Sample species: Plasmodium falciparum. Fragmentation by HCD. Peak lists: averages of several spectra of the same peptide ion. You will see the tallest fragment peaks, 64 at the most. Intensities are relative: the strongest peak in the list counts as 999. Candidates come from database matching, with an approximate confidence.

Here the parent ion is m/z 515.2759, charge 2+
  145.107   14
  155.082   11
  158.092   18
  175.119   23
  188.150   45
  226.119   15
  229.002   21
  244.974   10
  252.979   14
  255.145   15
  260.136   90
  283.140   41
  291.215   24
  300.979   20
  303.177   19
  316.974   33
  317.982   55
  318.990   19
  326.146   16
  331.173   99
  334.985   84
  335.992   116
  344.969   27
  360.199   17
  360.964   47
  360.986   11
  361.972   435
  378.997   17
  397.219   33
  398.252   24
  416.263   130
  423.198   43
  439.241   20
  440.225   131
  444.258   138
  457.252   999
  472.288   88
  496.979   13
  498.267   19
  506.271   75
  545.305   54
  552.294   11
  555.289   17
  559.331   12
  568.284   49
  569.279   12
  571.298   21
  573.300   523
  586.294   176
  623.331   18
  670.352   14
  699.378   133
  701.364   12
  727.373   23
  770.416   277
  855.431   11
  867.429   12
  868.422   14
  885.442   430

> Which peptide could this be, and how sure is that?
- (+144.10)-DALEPGQR	0.99

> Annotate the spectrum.
457.252  y4
573.300  b4
770.416  y7
586.294  y5
444.258  b3
699.378  y6
440.225  y4-17
416.263  a3
331.173  b2
260.136  b1
506.271  parent-18^2
545.305  a4
568.284  y5-18
283.140  int(PGQ)
175.119  y1
727.373  b6
439.241  y4-18
303.177  y2
158.092  y1-17
555.289  b4-18
360.199  y3
670.352  b5
145.107  whole tag
569.279  y5-18 13C
855.431  b7
155.082  int(PG)

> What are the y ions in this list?
y1, y2, y3, y4, y5, y6 and y7.

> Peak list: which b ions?
b1, b2, b3, b4, b5, b6 and b7.